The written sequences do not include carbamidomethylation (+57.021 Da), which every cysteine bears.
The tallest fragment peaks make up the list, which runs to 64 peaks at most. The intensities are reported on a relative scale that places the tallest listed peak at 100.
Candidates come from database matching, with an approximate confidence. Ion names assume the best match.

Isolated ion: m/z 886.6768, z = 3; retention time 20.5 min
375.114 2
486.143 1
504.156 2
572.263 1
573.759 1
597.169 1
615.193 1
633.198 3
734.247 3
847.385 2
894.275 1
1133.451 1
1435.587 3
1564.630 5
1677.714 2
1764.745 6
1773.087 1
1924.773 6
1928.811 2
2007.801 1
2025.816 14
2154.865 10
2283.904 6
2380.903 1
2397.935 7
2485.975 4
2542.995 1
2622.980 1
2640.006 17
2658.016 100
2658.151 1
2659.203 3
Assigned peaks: 572.263 (y5); 847.385 (y7 +FQ); 573.759 (y10^2 +NGQ); 1435.587 (y12 +CE); 1564.630 (y13 +E); 1677.714 (y14 +L); 1764.745 (y15 +S); 1924.773 (y16 +C); 2025.816 (y17 +T); 2154.865 (y18 +E); 2283.904 (y19 +E); 2485.975 (y21 +SD); 2542.995 (y22 +G); 375.114 (b4); 504.156 (b5 +E); 633.198 (b6 +E); 734.247 (b7 +T); 894.275 (b8 +C); 2007.801 (y17-18); 1133.451 (y19-18^2); 2380.903 (y20-18); 486.143 (b5-18); 615.193 (b6-18); 2658.016 (precursor)
Interpretation: DGSDEETCSLECENGQFQCAHGK
Chance of being right: 0.99
Modified residues: only the fixed ones | Calculated mass: 2657.0064 Da | Precursor error: +0.8 ppm | Share of listed intensity explained: 85% | Bond coverage: 13 of 22 | Measured neutral mass: 2657.009 Da

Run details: Sample details: organism: Oncorhynchus mykiss. Digested with trypsin. MS used: timsTOF Pro.